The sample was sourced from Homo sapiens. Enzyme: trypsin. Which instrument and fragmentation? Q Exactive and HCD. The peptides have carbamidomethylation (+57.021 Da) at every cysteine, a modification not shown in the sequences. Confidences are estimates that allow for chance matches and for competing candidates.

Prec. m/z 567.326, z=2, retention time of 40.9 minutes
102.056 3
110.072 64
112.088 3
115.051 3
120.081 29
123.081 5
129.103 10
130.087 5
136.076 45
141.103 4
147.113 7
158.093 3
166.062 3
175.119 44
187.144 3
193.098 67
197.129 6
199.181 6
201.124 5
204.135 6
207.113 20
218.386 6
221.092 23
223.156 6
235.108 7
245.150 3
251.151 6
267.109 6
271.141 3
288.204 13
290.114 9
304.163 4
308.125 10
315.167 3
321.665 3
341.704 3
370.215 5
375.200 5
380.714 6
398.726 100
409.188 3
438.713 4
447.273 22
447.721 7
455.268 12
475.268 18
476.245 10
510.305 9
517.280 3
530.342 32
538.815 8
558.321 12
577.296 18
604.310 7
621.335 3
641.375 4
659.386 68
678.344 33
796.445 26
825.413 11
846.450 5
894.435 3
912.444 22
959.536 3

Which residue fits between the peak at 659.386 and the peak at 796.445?
Measured gap 137.059 versus residue mass 137.059: a match to histidine (H).

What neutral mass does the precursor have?
Computed: 1132.637 Da. Method: (m/z − 1.00728) × 2.

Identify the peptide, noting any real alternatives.
[-17.0265]-QLLHEK[+114.0429]IR
Confidence: confident

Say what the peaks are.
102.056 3 immonium E
110.072 64 immonium H
112.088 3 immonium R-NH3
115.051 3 n/a
120.081 29 n/a
123.081 5 n/a
129.103 10 n/a
130.087 5 n/a
136.076 45 n/a
141.103 4 n/a
147.113 7 n/a
158.093 3 y1-NH3
166.062 3 n/a
175.119 44 y1
187.144 3 n/a
193.098 67 n/a
197.129 6 a2
199.181 6 n/a
201.124 5 n/a
204.135 6 n/a
207.113 20 b2-H2O
218.386 6 n/a
221.092 23 n/a
223.156 6 int LH-CO
235.108 7 n/a
245.150 3 n/a
251.151 6 int LH
267.109 6 int HE
271.141 3 n/a
288.204 13 y2
290.114 9 n/a
304.163 4 n/a
308.125 10 n/a
315.167 3 n/a
321.665 3 n/a
341.704 3 n/a
370.215 5 n/a
375.200 5 n/a
380.714 6 n/a
398.726 100 y5(2+)
409.188 3 n/a
438.713 4 n/a
447.273 22 a4
447.721 7 n/a
455.268 12 y6(2+)
475.268 18 b4
476.245 10 n/a
510.305 9 n/a
517.280 3 n/a
530.342 32 y3
538.815 8 n/a
558.321 12 parent-H2O(2+)
577.296 18 n/a
604.310 7 b5
621.335 3 n/a
641.375 4 y4-H2O
659.386 68 y4
678.344 33 n/a
796.445 26 y5
825.413 11 n/a
846.450 5 b6
894.435 3 n/a
912.444 22 n/a
959.536 3 b7

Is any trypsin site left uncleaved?
Zero.

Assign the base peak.
The ion y5(2+) gives the peak at m/z 398.726; it corresponds to the last 5 residues (HEKIR), charge 2+.